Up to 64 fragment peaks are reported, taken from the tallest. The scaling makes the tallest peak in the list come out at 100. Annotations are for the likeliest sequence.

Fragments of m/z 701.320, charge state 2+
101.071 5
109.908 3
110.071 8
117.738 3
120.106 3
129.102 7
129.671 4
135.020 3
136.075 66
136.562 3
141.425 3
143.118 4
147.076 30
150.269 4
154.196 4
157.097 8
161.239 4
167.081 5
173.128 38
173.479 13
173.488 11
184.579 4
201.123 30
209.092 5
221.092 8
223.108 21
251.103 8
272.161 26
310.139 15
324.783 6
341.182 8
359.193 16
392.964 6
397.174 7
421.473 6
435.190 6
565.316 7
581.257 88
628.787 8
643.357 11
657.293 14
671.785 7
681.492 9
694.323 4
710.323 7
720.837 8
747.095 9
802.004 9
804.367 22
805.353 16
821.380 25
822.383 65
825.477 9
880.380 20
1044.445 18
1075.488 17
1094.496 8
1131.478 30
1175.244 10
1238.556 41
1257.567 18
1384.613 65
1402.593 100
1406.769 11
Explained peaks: 147.076 y2 +GA | 310.139 y3 +Y | 397.174 y4 +S | 581.257 y6 +PS | 880.380 y9 +GNQ | 201.123 b2 +SL | 272.161 b3 +A | 359.193 b4 +S | 821.380 b8 | 805.353 y8-18 | 341.182 b4-18 | 173.128 a2 | 221.092 int(YG) | 223.108 int(SY-28) | 251.103 int(SY) | 435.190 int(PSSY) | 101.071 imm Q | 136.075 imm Y
Assignment: SLASYGNQPSSYGA, near certain
PTMs: none | Elemental formula: C60H88N16O23 | Calculated monoisotopic mass: 1400.6208 Da | Matched intensity: 41% | Cleavages seen: 8 of 13 | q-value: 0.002 | From protein: RNA-binding protein 14 (RBM14, Q96PK6) | Protein positions: 337-350 | Protein's organism: Homo sapiens | Neutral mass: 1400.625 Da

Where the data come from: Taxonomy: Homo sapiens. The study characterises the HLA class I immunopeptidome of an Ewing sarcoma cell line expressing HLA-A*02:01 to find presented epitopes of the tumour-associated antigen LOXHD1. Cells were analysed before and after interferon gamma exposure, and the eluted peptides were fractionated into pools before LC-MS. Recorded for this sample: run type: fraction series; strain: SK-N-MC expressing HLA-A*02:01; material: cells; health: Ewing sarcoma; treatment: untreated; extract: HLA class I peptides (bb7.2 immunoprecipitation); fraction: 3. Data were acquired on peptides that had not been treated with a protease. Note that the instrument was Orbitrap Fusion.